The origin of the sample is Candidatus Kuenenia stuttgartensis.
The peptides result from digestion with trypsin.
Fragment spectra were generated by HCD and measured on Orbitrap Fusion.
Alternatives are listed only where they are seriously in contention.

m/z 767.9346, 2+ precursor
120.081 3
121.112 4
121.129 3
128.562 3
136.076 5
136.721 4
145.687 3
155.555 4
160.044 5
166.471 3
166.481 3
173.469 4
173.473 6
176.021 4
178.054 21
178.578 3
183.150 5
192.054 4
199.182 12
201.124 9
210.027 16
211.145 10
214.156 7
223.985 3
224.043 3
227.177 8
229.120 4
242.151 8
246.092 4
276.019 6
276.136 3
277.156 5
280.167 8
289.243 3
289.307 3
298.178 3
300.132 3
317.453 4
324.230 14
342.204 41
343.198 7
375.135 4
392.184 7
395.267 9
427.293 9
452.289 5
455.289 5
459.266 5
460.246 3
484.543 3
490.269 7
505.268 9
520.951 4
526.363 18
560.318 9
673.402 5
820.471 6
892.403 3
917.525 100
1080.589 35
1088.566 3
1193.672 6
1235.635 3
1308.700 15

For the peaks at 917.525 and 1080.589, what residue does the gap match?
Observed 163.064, residue mass 163.063, matched to tyrosine (Y).

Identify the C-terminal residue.
R, arginine.

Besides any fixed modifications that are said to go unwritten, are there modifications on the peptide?
No, nothing to report.

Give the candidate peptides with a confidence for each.
LLDIYPFLGINTR (very strong)

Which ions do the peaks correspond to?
{"917.525": "y8+", "342.204": "b3+", "1080.589": "y9+", "1308.700": "y11+", "199.182": "a2+", "505.268": "internal LDIY", "427.293": "a4+", "560.318": "y5+", "201.124": "internal LD-CO", "227.177": "b2+", "392.184": "internal DIY", "1193.672": "y10+", "820.471": "y7+", "673.402": "y6+", "277.156": "internal IY", "136.076": "Y immonium", "459.266": "y8++", "455.289": "b4+", "229.120": "internal LD", "120.081": "F immonium"}

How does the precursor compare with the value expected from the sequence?
The calculated m/z is 767.9350, so the error is -0.6 ppm.

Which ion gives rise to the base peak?
m/z 917.525 is labelled y8+, which refers to the last 8 residues (PFLGINTR), charge 1+.

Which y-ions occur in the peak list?
y5, y6, y7, y8, y9, y10 and y11.

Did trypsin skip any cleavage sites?
No missed cleavages.